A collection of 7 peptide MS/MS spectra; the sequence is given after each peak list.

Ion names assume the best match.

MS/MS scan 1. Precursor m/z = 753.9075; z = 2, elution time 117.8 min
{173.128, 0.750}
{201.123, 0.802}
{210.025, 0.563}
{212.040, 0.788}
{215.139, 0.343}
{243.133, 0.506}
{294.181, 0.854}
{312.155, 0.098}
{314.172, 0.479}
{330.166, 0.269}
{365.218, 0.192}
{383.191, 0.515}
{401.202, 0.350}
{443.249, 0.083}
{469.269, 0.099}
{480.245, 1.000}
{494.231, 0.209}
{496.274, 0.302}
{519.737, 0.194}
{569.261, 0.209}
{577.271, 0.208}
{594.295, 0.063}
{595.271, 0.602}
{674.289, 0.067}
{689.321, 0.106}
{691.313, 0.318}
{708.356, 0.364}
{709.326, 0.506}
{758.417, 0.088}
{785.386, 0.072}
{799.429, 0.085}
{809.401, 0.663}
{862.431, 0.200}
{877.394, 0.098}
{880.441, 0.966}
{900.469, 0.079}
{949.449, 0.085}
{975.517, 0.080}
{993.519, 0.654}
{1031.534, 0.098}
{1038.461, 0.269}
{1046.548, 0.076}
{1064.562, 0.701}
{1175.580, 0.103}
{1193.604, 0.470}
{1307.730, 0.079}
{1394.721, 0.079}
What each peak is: a2 (173.13) | b2 (201.12) | int TL (215.14) | int IE (243.13) | y2 (294.18) | int SIE-H2O (312.16) | int IEA (314.17) | int SIE (330.17) | int SIEA (401.20) | b4 (443.25) | y4 (480.25) | b5-H2O (496.27) | y5 (595.27) | y6 (708.36) | y7 (809.40) | y8-H2O (862.43) | y8 (880.44) | y9-H2O (975.52) | y9 (993.52) | y10-H2O (1046.55) | y10 (1064.56) | y11 (1193.60)
Likeliest peptide: LSIEALATLDGEFK (0.99)
Monoisotopic mass: 1505.7977 Da | Precursor neutral mass: 1505.800 Da | Stretches of unproven order: L1-S2, G11-E12, F13-K14

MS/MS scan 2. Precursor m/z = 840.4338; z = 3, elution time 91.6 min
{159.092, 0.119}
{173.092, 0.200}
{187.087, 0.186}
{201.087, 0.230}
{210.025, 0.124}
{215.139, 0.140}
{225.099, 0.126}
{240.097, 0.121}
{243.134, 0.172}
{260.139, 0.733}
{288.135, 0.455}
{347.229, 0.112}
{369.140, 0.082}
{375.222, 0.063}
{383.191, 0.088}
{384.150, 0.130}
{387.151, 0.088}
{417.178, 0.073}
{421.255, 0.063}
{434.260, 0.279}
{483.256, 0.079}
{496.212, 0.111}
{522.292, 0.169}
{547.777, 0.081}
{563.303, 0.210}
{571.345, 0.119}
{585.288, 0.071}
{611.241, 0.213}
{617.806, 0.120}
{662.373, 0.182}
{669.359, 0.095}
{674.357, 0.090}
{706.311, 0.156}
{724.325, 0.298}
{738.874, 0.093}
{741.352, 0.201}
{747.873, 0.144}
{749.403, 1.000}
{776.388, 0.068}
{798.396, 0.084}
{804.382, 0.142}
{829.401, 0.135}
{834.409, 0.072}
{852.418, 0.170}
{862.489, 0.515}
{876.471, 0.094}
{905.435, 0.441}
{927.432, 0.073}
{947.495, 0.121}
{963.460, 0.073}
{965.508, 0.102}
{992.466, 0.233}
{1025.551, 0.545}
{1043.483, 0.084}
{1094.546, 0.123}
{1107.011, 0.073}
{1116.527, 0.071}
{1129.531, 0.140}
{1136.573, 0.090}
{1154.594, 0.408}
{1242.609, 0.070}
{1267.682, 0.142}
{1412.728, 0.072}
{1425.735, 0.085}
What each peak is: a2 (173.09) | b2 (201.09) | int TL (215.14) | int HS (225.10) | int LE (243.13) | y3 (347.23) | b4-H2O (369.14) | b4 (387.15) | y4 (434.26) | b9²⁺ (483.26) | b10²⁺ (547.78) | y5 (563.30) | b6 (611.24) | b12-H2O²⁺ (617.81) | y6 (662.37) | b7-H2O (706.31) | b7 (724.33) | b14-H2O²⁺ (738.87) | b14²⁺ (747.87) | y7 (749.40) | b15²⁺ (829.40) | b8-H2O (834.41) | b8 (852.42) | y8 (862.49) | b9-H2O (947.50) | b9 (965.51) | y9 (1025.55) | b10 (1094.55) | y10-H2O (1136.57) | y10 (1154.59) | y11 (1267.68) | y13 (1425.74)
Likeliest peptide: AEADHSLKLEGTLEYISVESSIK (0.99)
Monoisotopic mass: 2518.2803 Da | Precursor neutral mass: 2518.280 Da | Stretches of unproven order: A1-E2, A3-D4, H5-S6, G11-T12, S21-K23

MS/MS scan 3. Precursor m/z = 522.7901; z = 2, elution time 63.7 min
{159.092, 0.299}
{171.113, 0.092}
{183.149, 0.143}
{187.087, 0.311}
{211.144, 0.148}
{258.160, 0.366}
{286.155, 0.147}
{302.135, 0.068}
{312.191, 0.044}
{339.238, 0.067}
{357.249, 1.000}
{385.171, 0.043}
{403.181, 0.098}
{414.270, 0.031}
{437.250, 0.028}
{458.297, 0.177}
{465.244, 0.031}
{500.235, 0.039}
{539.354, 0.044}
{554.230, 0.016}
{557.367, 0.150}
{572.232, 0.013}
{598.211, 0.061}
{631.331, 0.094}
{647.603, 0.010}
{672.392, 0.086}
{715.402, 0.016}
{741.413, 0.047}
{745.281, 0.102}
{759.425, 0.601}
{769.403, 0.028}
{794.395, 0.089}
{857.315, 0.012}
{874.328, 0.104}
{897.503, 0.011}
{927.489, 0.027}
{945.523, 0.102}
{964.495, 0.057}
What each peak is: imm. W (159.09) | int PL-CO (183.15) | int PL (211.14) | a2 (258.16) | b2 (286.16) | int SDV (302.14) | int TPL (312.19) | y3-H2O (339.24) | y3 (357.25) | int SDVT (403.18) | y4 (458.30) | y5-H2O (539.35) | y5 (557.37) | y6 (672.39) | y7-H2O (741.41) | y7 (759.43) | y8-H2O (927.49)
Likeliest peptide: VWSDVTPLK (0.99)
Monoisotopic mass: 1043.5651 Da | Precursor neutral mass: 1043.566 Da | Stretches of unproven order: V1-W2, P7-K9

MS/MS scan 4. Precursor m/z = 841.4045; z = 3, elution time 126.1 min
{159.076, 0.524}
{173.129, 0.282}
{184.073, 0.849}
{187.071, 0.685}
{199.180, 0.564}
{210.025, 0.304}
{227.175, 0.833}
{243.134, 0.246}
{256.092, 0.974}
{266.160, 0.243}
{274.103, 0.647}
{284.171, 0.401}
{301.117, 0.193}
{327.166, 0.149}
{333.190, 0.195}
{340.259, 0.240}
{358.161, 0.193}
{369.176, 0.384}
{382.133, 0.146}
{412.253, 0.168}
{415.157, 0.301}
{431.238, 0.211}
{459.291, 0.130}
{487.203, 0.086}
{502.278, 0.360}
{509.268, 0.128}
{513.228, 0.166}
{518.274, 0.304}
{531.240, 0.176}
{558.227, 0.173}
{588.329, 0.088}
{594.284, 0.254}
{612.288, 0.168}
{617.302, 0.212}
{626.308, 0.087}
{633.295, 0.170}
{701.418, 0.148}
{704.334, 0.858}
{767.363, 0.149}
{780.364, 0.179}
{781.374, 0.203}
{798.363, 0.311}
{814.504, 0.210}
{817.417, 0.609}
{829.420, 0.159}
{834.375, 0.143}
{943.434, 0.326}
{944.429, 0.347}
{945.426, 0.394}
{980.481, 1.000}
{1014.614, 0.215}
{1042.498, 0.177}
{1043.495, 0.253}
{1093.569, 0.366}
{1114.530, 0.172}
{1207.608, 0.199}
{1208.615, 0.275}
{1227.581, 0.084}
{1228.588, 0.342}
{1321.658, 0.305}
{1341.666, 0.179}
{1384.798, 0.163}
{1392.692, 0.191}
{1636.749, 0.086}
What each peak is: a2 (159.08) | b2 (187.07) | int IL-CO (199.18) | int IL (227.18) | int LE (243.13) | b3-H2O (256.09) | y2-H2O (266.16) | b3 (274.10) | y2 (284.17) | int LED (358.16) | b4-H2O (369.18) | y3 (431.24) | int LEDE (487.20) | y4 (502.28) | b6-H2O (513.23) | b6 (531.24) | y5 (617.30) | b7-H2O (626.31) | y6 (704.33) | y7 (817.42) | y8 (980.48) | y9 (1093.57) | y10 (1207.61) | y10 M+1 (1208.62) | y11 (1321.66) | y12 (1392.69) | y14 (1636.75)
Likeliest peptide: DASLSGILEDEANNLYISDAFHK (0.99)
Monoisotopic mass: 2521.1973 Da | Precursor neutral mass: 2521.192 Da | Stretches of unproven order: D1-A2, L4-G6, I7-E9, D10-E11, H22-K23

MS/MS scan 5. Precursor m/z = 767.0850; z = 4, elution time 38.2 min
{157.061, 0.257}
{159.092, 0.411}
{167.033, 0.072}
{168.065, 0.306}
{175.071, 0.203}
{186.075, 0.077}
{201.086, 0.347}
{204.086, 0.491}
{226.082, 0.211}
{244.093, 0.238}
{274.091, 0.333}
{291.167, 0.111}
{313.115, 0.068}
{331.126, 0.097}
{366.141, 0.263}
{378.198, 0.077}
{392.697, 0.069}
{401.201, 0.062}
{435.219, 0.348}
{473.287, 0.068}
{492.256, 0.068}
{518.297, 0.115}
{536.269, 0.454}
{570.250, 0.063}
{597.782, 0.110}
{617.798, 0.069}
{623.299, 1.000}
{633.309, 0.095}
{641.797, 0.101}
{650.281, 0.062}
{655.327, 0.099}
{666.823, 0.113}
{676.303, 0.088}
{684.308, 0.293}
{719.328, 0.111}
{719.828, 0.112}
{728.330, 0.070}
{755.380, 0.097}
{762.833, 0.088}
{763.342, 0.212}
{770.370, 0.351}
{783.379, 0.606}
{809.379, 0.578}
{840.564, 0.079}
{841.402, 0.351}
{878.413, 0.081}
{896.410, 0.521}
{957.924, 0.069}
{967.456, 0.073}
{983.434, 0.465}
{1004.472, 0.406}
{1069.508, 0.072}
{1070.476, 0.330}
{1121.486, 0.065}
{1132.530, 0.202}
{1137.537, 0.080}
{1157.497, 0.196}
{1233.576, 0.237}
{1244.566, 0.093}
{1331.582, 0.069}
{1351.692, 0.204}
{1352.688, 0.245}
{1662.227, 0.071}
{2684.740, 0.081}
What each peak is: int SS-H2O (157.06) | imm. W (159.09) | int SS (175.07) | y3 (291.17) | y4 (378.20) | y5 (435.22) | b5 (492.26) | y6 (536.27) | y12-H2O²⁺ (570.25) | b12-H2O²⁺ (597.78) | y7 (623.30) | b13-NH3²⁺ (641.80) | b6 (655.33) | int PGTHYQ (684.31) | b15-H2O²⁺ (728.33) | a7 (755.38) | p-NH3⁴⁺ (762.83) | b7 (783.38) | y8 (809.38) | y9 (896.41) | b9 (967.46) | y10 (983.43) | y11 (1070.48) | b11-H2O (1137.54) | y12 (1157.50) | y14 (1331.58)
Likeliest peptide: VPGTHYQPSTSGSSSSSSSSSSSSWSTGSGSK (0.90)
Monoisotopic mass: 3064.3130 Da | Precursor neutral mass: 3064.311 Da | Stretches of unproven order: V1-H5, P8-S9, T10-S18, G30-K32

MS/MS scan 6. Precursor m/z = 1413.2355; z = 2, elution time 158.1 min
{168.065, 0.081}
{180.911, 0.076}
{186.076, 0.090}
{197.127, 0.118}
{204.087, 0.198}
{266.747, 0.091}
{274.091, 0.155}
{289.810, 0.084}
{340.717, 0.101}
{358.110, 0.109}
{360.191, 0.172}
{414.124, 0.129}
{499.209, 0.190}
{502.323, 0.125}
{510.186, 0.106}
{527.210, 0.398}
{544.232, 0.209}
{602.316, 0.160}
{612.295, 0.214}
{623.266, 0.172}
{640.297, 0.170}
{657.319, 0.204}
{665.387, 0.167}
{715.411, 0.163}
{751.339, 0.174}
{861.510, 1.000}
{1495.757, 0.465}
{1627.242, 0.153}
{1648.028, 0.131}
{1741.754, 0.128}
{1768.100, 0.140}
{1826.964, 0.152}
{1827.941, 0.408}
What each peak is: int PV (197.13) | int PVY (360.19) | y4 (502.32) | b5-NH3 (527.21) | b5 (544.23) | int PVYLE (602.32) | b6-NH3 (640.30) | b6 (657.32) | y5 (665.39) | y7 (861.51) | y12 (1495.76) | y15 (1826.96)
Likeliest peptide: LSDNNIQTIFAITEEFQPVYLELK (0.90)
Monoisotopic mass: 2824.4535 Da | Precursor neutral mass: 2824.456 Da | Stretches of unproven order: L1-N5, Q7-I9, F10-I12, T13-Q17, P18-V19, L21-K24

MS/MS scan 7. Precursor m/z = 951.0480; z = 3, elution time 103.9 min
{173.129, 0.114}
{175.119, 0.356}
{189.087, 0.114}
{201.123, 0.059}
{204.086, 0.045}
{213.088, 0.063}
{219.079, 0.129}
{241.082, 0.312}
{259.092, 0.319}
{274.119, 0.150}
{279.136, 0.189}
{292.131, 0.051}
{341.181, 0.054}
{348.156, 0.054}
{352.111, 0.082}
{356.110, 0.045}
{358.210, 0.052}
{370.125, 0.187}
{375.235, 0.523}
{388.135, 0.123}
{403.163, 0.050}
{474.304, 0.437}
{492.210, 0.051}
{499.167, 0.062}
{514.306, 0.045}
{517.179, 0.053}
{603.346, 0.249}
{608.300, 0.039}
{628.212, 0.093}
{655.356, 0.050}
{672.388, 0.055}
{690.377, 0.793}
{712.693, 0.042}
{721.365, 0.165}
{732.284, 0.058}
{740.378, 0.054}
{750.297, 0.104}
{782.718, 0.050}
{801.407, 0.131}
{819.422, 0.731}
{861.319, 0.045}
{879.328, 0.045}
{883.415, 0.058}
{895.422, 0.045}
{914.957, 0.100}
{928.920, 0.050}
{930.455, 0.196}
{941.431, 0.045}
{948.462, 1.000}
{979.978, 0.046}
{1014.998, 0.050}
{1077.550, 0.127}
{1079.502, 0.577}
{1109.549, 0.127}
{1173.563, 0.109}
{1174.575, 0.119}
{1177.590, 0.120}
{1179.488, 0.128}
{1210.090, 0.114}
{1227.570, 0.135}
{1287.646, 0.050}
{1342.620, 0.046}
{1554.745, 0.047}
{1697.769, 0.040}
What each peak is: int VT-CO (173.13) | y1 (175.12) | int VT (201.12) | int EE-H2O (241.08) | int EE (259.09) | b3-H2O (274.12) | b3 (292.13) | int FAE (348.16) | y3-NH3 (358.21) | int EEE-H2O (370.13) | y3 (375.24) | int EEE (388.14) | y4 (474.30) | b5 (492.21) | int EEEE (517.18) | y5 (603.35) | y6 (690.38) | b7-H2O (732.28) | b7 (750.30) | y7-H2O (801.41) | y7 (819.42) | b8-H2O (861.32) | b8 (879.33) | y8-H2O (930.46) | y8 (948.46) | y9 (1079.50)
Likeliest peptide: GSFAEEEEEEEEDDFMEESEVTVR (0.99)
Monoisotopic mass: 2850.1185 Da | Precursor neutral mass: 2850.122 Da | Stretches of unproven order: G1-F3, A4-E5, E9-F15, T22-V23

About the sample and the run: In terms of species, the sample is from Salmo salar. Atlantic salmon were fed a fishmeal control diet or diets with soybean meal and/or Candida utilis yeast to study distal intestine responses and plasma proteome changes. Plasma from four fish per diet (fishmeal, soybean meal, soybean meal plus 200 g/kg C. utilis, fishmeal plus 200 g/kg C. utilis) was sampled after 30 days of feeding and analysed by label-free proteomics. Protease used: trypsin. MS/MS acquired on Q Exactive.